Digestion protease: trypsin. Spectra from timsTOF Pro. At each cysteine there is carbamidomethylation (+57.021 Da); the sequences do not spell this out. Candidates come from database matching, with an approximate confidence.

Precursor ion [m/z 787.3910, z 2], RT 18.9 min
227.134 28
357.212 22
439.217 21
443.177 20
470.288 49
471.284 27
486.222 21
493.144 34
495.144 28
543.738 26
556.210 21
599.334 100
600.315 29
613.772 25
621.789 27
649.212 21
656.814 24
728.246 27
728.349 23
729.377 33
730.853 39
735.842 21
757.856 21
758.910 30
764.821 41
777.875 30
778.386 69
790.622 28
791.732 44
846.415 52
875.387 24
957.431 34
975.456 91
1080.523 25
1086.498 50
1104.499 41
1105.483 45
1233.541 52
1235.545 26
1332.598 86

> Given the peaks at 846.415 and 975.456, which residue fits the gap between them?
The residue matching the gap of 129.041 is glutamate (E), residue mass 129.043.

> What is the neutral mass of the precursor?
1572.767 Da; that is (m/z − 1.00728) times 2.

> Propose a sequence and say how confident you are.
1. LKVEEEQDDIEVK [very high, 99%]

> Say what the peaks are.
357.212 -> y3-H2O | 470.288 -> b4 | 471.284 -> y4-NH3 | 599.334 -> b5 | 730.853 -> y12²⁺ | 778.386 -> parent-H2O²⁺ | 846.415 -> y7 | 975.456 -> y8 | 1086.498 -> b9 | 1104.499 -> y9 | 1233.541 -> y10 | 1332.598 -> y11

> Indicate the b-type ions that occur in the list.
b4, b5 and b9.